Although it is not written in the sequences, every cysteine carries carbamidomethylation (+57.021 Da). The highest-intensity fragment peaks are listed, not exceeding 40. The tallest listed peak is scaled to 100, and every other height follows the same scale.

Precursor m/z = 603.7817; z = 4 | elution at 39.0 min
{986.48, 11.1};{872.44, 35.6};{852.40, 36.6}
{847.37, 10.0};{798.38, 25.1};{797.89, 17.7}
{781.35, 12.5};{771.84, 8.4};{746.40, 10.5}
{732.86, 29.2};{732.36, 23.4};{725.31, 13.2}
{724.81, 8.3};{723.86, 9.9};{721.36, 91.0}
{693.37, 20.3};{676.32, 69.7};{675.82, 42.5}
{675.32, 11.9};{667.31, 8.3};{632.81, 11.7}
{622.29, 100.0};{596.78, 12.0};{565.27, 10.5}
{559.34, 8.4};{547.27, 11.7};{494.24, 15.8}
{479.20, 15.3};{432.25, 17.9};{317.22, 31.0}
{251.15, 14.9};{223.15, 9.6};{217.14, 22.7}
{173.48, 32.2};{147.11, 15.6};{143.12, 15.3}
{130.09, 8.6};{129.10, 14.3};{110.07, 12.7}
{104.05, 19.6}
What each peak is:
m/z 147.11: y1 +K
m/z 317.22: y3 +GI
m/z 251.15: b2 +HL
m/z 494.24: b5 +GAD
m/z 565.27: b6 +A
m/z 622.29: b7 +G
m/z 721.36: b8 +V
m/z 852.40: b9 +M
m/z 129.10: y1-H2O
m/z 130.09: y1-NH3
m/z 223.15: a2
m/z 693.37: a8
m/z 104.05: M immonium
m/z 110.07: H immonium
Top candidate: HLGADAGVMIS[Phospho]ASHNPVEDNGIK, weak; alternatively HLGADAGVMISAS[Phospho]HNPVEDNGIK, weak
Same sequence; the site is what is uncertain.
Measured neutral mass: 2411.098 Da

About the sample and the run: The sample material stems from Alicyclobacillus acidoterrestris. Experimental condition: material: cells; medium: AAM medium. The enzyme used for digestion was trypsin. Peptides were fragmented with HCD and the spectra were recorded on Q Exactive HF.